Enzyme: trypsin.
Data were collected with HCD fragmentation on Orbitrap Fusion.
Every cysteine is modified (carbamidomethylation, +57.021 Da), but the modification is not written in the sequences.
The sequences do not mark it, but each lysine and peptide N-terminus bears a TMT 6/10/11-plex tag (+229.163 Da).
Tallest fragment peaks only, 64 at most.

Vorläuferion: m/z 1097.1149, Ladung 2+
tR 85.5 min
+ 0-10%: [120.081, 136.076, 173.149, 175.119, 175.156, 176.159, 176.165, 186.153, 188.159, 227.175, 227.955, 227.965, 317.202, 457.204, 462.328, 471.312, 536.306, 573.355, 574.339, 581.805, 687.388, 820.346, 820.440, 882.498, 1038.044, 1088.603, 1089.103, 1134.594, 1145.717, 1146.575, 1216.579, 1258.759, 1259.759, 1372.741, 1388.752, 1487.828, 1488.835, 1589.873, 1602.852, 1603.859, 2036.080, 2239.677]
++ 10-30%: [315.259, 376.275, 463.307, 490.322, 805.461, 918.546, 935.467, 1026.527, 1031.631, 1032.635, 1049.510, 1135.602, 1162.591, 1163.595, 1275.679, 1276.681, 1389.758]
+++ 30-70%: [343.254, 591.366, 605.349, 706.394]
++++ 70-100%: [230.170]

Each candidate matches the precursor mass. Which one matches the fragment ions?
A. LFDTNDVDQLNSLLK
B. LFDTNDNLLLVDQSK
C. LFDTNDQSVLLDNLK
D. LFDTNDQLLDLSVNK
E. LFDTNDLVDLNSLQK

The peptide is LFDTNDNLLLVDQSK (B).

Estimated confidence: 0.99
Explained peaks:
mz,ion
120.081,imm. F
227.175,int. LL
230.170,tag ion
315.259,a1
343.254,b1
376.275,y1
457.204,int. NDNL
462.328,a2
463.307,y2
490.322,b2
573.355,y3-H2O
574.339,y3-NH3
591.366,y3
605.349,b3
687.388,y10++
706.394,b4
805.461,y5
820.440,b5
918.546,y6
935.467,b6
1031.631,y7
1032.635,y7 iso1
1049.510,b7
1088.603,precursor-NH3++
1089.103,precursor-NH3++ iso1
1134.594,a8
1135.602,a8 iso1
1162.591,b8
1163.595,b8 iso1
1258.759,y9
1275.679,b9
1276.681,b9 iso1
1388.752,b10
1487.828,b11
1602.852,b12